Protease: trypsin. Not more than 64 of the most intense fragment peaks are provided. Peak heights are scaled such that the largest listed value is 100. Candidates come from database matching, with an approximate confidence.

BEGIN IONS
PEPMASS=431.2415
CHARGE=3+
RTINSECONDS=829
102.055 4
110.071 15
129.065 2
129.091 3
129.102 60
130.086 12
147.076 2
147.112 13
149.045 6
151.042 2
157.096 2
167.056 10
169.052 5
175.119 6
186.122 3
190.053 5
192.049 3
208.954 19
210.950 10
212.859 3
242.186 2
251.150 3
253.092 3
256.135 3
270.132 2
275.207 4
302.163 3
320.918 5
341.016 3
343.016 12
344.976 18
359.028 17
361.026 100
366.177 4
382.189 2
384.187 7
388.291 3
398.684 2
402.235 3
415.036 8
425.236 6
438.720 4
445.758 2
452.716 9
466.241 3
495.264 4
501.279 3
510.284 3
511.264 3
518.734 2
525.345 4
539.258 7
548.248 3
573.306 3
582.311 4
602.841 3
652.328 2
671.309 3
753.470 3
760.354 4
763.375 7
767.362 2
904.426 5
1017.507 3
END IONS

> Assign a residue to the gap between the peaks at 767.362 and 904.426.
The gap is 137.064, which matches histidine (H), residue mass 137.059.

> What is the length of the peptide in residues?
11 residues in total.

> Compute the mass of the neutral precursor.
1290.703 Da; that is (m/z − 1.00728) times 3.

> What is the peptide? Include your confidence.
SGKEHIDHIKK, almost certain

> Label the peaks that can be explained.
102.055 Imm-E, 110.071 Imm-H, 129.102 y1-H2O, 130.086 y1-NH3, 147.112 y1, 270.132 b5++, 275.207 y2, 366.177 int(HID), 384.187 b7++, 388.291 y3, 425.236 parent-H2O+++, 445.758 y7++, 452.716 b8++, 501.279 y8-H2O++, 510.284 y8++, 511.264 a5, 525.345 y4, 539.258 b5, 573.306 b10++, 602.841 y10++, 767.362 b7, 904.426 b8, 1017.507 b9

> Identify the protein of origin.
Caveolae-associated protein 4 (Cavin4, A2AMM0), residues 189 to 199.

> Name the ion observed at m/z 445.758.
m/z 445.758 is identified as y7++, representing the last 7 residues (HIDHIKK), charge 2+.

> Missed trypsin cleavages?
2, namely after K3 and K10.

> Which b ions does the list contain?
b5, b7, b8, b9 and b10.